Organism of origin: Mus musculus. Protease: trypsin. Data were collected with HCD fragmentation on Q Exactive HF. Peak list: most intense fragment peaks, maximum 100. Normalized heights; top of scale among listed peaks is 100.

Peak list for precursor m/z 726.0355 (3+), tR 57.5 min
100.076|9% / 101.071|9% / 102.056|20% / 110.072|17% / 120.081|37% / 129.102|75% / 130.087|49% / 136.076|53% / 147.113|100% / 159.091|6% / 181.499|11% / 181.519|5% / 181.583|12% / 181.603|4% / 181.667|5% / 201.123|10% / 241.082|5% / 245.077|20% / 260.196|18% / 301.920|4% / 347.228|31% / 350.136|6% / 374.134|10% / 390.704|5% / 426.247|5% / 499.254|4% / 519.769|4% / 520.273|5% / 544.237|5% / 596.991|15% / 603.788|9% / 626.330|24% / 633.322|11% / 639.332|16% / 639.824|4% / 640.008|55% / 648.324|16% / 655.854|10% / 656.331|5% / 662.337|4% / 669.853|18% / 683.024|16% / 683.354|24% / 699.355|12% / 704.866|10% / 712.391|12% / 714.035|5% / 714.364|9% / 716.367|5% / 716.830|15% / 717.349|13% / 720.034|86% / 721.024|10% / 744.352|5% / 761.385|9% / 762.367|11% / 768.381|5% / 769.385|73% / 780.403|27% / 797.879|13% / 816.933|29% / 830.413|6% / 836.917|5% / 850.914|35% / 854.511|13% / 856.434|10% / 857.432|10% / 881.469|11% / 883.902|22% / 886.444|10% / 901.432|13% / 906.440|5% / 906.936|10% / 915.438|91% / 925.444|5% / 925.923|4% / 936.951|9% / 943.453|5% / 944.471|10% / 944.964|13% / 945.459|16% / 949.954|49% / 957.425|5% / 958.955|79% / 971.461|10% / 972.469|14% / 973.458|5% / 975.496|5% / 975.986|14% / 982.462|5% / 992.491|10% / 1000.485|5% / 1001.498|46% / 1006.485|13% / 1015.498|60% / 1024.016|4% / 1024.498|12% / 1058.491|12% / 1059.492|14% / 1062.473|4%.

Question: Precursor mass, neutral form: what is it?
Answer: Take the m/z, subtract 1.00728, multiply what remains by 3, and you get 2175.085 Da.

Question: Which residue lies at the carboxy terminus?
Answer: Lysine, symbol K.

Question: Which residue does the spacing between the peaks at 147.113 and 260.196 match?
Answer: A residue mass of 113.084, that of leucine or isoleucine (L/I), matches the observed gap of 113.083.

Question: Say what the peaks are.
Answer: 147.113 [y1], 915.438 [b15²⁺], 720.034 [precursor-H2O³⁺], 958.955 [b16²⁺], 129.102 [y1-H2O], 769.385 [b13²⁺], 1015.498 [b17²⁺], 640.008 [y16³⁺], 136.076 [Y immonium], 949.954 [b16-H2O²⁺], 130.087 [y1-NH3], 850.914 [b14²⁺], 347.228 [y3], 816.933 [y14²⁺], 683.354 [y17³⁺ 13C], 102.056 [a1], 260.196 [y2], 648.324 [b11²⁺], 683.024 [y17³⁺], 639.332 [y5], 596.991 [y15³⁺], 1006.485 [b17-H2O²⁺], 881.469 [y7], 201.123 [internal SL], 906.936 [b15-NH3²⁺], 704.866 [b12²⁺], 992.491 [y8-H2O], 101.071 [Q immonium], 906.440 [b15-H2O²⁺], 544.237 [b4], 768.381 [y6], 520.273 [b8²⁺ 13C], 241.082 [b2-H2O], 519.769 [b8²⁺], 1024.016 [y17²⁺]

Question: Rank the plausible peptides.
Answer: EEERPQIRGAELEYESLK, firm